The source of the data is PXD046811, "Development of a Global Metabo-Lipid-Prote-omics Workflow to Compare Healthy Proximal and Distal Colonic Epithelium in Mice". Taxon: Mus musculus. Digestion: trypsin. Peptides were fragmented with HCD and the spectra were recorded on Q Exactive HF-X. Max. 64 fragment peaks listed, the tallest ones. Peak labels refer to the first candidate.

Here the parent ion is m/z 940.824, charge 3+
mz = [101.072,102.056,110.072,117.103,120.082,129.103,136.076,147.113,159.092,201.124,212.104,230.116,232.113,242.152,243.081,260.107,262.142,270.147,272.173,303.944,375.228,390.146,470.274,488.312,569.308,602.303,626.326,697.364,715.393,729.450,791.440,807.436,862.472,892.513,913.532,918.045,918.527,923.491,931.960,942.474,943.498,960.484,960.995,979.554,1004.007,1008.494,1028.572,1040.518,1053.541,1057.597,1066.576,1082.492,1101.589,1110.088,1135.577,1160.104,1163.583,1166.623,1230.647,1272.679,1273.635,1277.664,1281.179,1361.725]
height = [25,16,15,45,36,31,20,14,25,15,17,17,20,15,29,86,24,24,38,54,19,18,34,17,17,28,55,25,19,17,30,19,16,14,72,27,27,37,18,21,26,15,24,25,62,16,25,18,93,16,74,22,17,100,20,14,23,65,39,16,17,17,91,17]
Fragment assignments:
147.113  y1 +K
262.142  y2 +D
375.228  y3 +L
488.312  y4 +L
729.450  y6 +LQ
892.513  y7 +Y
979.554  y8 +S
1066.576  y9 +S
960.484  y16++
1004.007  y17++ +S
1053.541  y18++ +V
1110.088  y19++ +L
1166.623  y20++ +L
1230.647  y21++ +Q
1281.179  y22++ +T
260.107  b2 +VC[Carbamidomethyl]
602.303  b5 +TQL
715.393  b6 +L
1057.597  b9 +VSR
129.103  y1-H2O
1101.589  y19-NH3++
1272.679  y22-NH3++
697.364  b6-H2O
569.308  b10-NH3++
626.326  b11-H2O++
232.113  a2
201.124  int IS
212.104  int TQ-H2O
230.116  int TQ
242.152  int QL
390.146  int C[Carbamidomethyl]TQ
101.072  imm Q
102.056  imm E
136.076  imm Y
Suggested sequence: VC[Carbamidomethyl]TQLLVSRPDEENISSYLQLLDK
ID confidence: 99%
Modifications: carbamidomethylation on C2; Elemental formula: C122H202N32O42S; Monoisotopic mass: 2819.4375 Da; Share of listed intensity explained: 59%; Cleavages seen: 16 of 23; Measured neutral mass: 2819.450 Da